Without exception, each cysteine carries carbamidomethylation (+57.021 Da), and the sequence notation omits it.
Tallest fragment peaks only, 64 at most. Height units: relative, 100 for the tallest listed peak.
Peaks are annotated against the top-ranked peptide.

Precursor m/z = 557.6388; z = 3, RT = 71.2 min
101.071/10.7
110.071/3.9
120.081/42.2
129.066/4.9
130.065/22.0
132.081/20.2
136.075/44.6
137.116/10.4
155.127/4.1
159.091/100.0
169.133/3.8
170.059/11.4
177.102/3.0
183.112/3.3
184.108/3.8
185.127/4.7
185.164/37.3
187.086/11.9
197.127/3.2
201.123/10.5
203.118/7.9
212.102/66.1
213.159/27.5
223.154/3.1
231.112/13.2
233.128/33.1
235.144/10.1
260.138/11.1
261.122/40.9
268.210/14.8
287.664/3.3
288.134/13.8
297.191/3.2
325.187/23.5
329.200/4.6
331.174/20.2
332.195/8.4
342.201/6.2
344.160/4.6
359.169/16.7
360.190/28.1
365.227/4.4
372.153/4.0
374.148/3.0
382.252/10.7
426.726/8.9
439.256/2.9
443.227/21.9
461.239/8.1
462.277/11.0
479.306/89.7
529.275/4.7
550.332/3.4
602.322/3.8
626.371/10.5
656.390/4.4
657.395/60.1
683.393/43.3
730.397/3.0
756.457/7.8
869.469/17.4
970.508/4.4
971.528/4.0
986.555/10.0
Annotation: immonium F at 120.081 | immonium Y at 136.075 | y1-H2O+ at 137.116 | y1+ at 155.127 | immonium W at 159.091 | internal VT-H2O at 183.112 | internal PN-CO at 184.108 | a2+ at 185.164 | internal VT at 201.123 | internal PN at 212.102 | b2+ at 213.159 | internal PY-CO at 233.128 | internal TW-CO at 260.138 | internal PY at 261.122 | y2+ at 268.210 | internal TW at 288.134 | internal PNL at 325.187 | b3+ at 342.201 | internal FPN at 359.169 | internal PYV at 360.190 | y3-NH3+ at 365.227 | y3+ at 382.252 | y7-NH3++ at 426.726 | b4+ at 439.256 | internal PYVT at 461.239 | y4-NH3+ at 462.277 | y4+ at 479.306 | b5+ at 602.322 | y5+ at 626.371 | y6+ at 683.393 | y7+ at 869.469 | y8+ at 970.508
Suggested sequence: IVEPYVTWGFPNLK[+8.0142], 0.99
Mods: a heavy SILAC label on K14
Protein match: Ribosomal protein uL30-like (RPL7L1, Q6DKI1)
Protein positions: 142-155
Taxon: Homo sapiens
Order not fixed by the main ion series: I1-V2

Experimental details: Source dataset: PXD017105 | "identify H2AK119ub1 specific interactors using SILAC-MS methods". The sample originates from Homo sapiens. Experimental condition: strain: HEK293T; material: nuclear extract pull-down; extract: mononucleosome pull-down, in-gel digest; bait: H2AK119ub1 mononucleosome and unmodified H2A mononucleosome mixed. Protein digestion was performed with trypsin. How were the spectra acquired? On Q Exactive, using HCD.